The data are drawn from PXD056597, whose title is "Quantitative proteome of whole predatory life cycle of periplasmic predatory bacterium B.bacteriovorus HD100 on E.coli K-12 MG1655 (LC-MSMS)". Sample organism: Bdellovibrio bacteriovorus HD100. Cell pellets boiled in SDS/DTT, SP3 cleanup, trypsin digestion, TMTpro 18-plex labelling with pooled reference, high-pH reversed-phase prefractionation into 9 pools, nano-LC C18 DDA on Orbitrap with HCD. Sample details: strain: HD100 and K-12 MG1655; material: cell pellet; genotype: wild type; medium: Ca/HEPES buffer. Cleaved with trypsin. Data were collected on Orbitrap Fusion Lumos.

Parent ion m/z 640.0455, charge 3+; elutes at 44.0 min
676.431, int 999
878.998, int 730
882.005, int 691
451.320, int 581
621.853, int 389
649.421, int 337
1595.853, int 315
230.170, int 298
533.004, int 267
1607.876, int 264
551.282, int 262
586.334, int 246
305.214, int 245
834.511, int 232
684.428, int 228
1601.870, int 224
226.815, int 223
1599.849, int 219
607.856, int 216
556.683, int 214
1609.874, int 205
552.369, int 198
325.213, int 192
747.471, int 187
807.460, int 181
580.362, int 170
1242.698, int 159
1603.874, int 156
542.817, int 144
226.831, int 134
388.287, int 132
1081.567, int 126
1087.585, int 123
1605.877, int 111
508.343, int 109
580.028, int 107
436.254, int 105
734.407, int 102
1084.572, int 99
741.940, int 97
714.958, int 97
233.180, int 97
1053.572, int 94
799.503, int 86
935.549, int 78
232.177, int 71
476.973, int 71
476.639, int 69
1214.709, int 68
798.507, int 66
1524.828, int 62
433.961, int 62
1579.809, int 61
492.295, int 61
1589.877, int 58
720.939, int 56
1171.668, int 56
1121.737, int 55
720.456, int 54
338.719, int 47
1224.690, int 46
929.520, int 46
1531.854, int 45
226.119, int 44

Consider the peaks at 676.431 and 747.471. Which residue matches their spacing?
Taking the difference yields 71.040, in agreement with alanine (A), residue mass 71.037.

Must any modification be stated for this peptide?
Yes, specifically a TMTpro tag on the N-terminus, a TMTpro tag on K3 and a TMTpro tag on K9.

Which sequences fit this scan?
[TMTpro]-MDK[TMTpro]TSAPQK[TMTpro], 99%

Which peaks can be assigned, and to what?
y1	451.320
y3	676.431
y3++	338.719
y4	747.471
y6	935.549
y7++	684.428
y8++	741.940
b1	436.254
b2	551.282
b3++	492.295
b4++	542.817
b5	1171.668
b5++	586.334
b6	1242.698
b6++	621.853
b8++	734.407
b6-H2O	1224.690
a6	1214.709
intact tag	305.214

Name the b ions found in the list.
b1, b2, b3, b4, b5, b6 and b8.

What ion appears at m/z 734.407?
Peak m/z 734.407 -> b8++: the first 8 residues (MDKTSAPQ), charge 2+.